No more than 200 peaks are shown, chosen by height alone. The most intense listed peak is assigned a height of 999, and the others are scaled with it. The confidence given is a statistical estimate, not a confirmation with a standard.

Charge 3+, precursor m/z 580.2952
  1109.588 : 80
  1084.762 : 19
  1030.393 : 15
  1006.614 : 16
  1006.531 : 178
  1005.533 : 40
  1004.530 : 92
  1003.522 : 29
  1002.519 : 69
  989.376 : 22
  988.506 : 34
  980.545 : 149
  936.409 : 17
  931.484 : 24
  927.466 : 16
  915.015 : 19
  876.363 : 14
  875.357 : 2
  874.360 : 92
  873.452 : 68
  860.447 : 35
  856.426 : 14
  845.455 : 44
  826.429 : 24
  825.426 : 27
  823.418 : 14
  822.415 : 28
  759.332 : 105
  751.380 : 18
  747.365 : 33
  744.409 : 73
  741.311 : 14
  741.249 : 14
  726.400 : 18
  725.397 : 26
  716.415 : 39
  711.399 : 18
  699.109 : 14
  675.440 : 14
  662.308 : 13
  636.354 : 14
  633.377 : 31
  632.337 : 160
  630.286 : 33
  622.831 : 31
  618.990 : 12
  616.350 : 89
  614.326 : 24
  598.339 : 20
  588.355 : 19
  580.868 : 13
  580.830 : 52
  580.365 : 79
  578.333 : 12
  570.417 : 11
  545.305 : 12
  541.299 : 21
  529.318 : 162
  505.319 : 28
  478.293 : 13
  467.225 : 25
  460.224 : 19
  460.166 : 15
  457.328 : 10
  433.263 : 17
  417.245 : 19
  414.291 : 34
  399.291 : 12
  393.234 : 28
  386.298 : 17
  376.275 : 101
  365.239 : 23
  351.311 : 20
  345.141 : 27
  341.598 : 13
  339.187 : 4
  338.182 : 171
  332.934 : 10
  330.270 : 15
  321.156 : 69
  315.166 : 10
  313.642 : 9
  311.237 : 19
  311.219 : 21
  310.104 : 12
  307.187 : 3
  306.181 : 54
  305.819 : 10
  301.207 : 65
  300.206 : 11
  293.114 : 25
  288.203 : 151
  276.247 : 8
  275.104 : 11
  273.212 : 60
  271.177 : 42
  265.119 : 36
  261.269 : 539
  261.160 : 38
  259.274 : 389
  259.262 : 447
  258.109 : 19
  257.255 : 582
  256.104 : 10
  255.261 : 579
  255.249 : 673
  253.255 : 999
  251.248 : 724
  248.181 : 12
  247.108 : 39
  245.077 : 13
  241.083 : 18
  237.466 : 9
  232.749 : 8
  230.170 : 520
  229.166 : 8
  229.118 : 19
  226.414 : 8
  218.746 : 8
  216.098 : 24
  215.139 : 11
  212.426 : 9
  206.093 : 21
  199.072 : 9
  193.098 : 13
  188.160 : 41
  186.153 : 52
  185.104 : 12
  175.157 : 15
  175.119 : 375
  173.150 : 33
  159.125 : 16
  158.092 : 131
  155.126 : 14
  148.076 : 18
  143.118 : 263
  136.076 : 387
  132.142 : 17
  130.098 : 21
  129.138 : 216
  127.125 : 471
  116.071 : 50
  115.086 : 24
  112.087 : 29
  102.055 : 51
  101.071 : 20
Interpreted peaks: 175.119 [y1], 338.182 [y2], 467.225 [y3], 630.286 [y4], 759.332 [y5], 874.360 [y6], 989.376 [y7], 393.234 [b1], 433.263 [b3++], 980.545 [b4], 1109.588 [b5], 158.092 [y1-NH3], 321.156 [y2-NH3], 365.239 [a1], 102.055 [imm E], 112.087 [imm R-NH3], 136.076 [imm Y], 230.170 [intact tag], 127.125 [reporter], 129.138 [reporter], 339.187 [y2 M+1], 875.357 [y6 M+1]
Best match: (+229.16)-YK(+229.16)DDEYEYR, probability 0.99
Elemental formula: C73[13C]8H117N15[15N]2O25 | Calculated mass: 1737.8616 Da | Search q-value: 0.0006
Another precursor seems to contribute: (+229.16)-ALDSQELR, charge 2, m/z 580.83; its peaks: 288.203 [y2], 414.291 [b2], 417.245 [y3], 529.318 [b3], 545.305 [y4], 616.350 [b4], 632.337 [y5], 744.409 [b5], 747.365 [y6], 860.447 [y7], 873.452 [b6]

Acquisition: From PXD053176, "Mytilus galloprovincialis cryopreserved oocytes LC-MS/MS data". The specimen is from Mytilus galloprovincialis. Protein extraction, acetone precipitation, TCEP reduction, iodoacetamide alkylation, trypsin digestion, TMT10plex labelling, multiplexing and pre-fractionation into 8 fractions; LC-ESI-MS/MS on an LTQ Orbitrap Elite. The sample: material: oocytes; multiplexed conditions: seawater control, DMSO 1.5 M, ethylene glycol 1.5 M, each cryoprotectant with flash freezing or monitored slow freezing; fraction: 2. The digesting enzyme was trypsin. These spectra were measured on LTQ Orbitrap Elite.